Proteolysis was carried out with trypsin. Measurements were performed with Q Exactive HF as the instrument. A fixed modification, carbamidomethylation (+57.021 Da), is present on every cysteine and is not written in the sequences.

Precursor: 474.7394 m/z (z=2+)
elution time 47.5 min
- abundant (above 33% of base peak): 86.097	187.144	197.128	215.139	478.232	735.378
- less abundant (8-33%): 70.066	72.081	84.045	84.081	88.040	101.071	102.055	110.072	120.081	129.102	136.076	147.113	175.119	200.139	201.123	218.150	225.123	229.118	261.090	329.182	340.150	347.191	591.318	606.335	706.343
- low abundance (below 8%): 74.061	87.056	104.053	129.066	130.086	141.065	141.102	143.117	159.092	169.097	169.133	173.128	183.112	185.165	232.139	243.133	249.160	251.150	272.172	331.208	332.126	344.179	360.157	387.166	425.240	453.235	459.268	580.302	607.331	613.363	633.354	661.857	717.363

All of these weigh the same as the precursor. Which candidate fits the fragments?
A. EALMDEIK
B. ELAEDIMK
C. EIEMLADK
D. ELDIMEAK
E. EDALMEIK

ELDIMEAK, listed as D. Matches (b and y ions) = 1 for A, 3 for B, 3 for C, 7 for D and 2 for E.

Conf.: 0.99
Matched peaks: L/I immonium 86.097, a2 215.139, y4 478.232, y2 218.150, y1-H2O 129.102, y2-NH3 201.123, y6 706.343, y1 147.113, y2-H2O 200.139, b2-H2O 225.123, E-H2O immonium 84.045, K-NH3 immonium 84.081, y5 591.318, y3 347.191, y3-H2O 329.182, a1 102.055, b3-H2O 340.150, internal ME 261.090, internal LD 229.118, D immonium 88.040, y1-NH3 130.086, b2 243.133, b4-H2O 453.235, internal MEA 332.126, M immonium 104.053, internal DIM 360.157